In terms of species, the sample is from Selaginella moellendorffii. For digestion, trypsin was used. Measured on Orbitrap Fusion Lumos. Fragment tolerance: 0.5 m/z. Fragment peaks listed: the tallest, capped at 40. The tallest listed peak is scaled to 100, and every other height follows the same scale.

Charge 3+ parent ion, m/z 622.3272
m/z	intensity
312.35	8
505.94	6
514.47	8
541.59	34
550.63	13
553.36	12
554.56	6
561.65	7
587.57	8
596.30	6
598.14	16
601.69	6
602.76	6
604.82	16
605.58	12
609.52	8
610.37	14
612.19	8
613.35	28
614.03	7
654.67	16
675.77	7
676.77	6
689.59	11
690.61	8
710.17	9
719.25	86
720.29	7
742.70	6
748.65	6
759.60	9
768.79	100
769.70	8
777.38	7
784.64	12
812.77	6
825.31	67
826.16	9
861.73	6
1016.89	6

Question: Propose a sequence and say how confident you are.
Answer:
1) DTLVELLAEHTGNPVEK (confidence 0.99)

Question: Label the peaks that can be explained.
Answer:
505.94 → y9++
541.59 → y10++
550.63 → y15+++
598.14 → y11++
612.19 → b11++
654.67 → y12++
719.25 → y13++
759.60 → y14-H2O++
768.79 → y14++
784.64 → b7
825.31 → y15++

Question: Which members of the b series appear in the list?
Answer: b7 and b11.

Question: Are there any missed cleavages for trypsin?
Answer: No missed sites.